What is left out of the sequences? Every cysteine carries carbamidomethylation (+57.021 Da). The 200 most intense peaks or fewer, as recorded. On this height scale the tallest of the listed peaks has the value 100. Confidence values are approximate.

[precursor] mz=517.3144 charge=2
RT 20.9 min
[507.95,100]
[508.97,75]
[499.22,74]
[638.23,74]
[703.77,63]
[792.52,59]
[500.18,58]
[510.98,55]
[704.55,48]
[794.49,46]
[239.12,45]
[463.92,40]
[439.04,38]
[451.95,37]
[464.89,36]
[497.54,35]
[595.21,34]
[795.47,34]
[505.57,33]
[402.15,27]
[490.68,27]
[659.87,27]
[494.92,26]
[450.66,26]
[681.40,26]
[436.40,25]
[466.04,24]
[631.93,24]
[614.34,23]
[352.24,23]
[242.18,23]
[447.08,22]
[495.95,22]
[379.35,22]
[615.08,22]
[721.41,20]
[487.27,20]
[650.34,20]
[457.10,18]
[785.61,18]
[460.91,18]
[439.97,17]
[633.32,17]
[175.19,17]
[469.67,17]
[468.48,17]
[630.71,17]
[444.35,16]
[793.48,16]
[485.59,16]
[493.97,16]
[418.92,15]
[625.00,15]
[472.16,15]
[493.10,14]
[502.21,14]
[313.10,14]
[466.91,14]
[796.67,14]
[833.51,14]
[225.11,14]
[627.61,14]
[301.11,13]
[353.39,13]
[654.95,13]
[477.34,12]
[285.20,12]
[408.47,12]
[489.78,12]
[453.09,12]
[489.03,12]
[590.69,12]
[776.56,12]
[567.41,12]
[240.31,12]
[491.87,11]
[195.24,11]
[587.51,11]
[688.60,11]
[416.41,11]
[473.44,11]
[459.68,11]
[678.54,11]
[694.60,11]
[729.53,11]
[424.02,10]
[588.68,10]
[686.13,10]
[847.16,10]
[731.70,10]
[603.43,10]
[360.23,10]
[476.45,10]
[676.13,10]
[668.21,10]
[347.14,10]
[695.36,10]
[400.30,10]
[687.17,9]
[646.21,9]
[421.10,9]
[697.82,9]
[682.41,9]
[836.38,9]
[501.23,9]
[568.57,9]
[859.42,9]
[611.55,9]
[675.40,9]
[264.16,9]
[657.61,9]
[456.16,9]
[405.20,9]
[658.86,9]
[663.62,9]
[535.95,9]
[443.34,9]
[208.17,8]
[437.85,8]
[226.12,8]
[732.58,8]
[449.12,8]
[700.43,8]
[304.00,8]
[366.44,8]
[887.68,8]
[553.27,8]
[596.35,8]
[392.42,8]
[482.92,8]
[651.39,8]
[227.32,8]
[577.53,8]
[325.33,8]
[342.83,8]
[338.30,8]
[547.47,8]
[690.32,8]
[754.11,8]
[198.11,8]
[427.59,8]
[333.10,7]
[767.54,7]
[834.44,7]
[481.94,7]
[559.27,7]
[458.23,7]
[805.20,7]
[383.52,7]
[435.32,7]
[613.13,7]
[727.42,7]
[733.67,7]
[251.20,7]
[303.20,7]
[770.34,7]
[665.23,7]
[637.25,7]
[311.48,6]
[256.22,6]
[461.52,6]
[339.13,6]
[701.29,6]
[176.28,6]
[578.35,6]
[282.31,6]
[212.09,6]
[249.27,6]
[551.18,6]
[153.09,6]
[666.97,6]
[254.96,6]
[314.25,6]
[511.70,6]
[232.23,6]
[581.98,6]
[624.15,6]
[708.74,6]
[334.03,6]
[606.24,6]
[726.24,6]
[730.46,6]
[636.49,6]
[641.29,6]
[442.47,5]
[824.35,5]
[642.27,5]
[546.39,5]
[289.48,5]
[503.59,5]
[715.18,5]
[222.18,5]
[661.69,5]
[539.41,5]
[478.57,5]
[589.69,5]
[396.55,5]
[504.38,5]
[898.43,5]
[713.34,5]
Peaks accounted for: y1 (153.09), y6 (792.52), b2 (242.18), b6 (794.49), b2-17 (225.11), b3-18 (352.24), b5-18 (614.34), y6 isotope (793.48)
Top hit: QLQVYR[Label:13C(6)]SK[Label:13C(6)], low
Precursor neutral mass: 1032.614 Da

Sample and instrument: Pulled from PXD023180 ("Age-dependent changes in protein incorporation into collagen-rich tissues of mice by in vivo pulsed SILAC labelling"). Organism(s): Mus musculus. Peptides were produced with trypsin as the protease. How were the ions fragmented? By CID. MS2 resolution: low (0.5 m/z tolerance).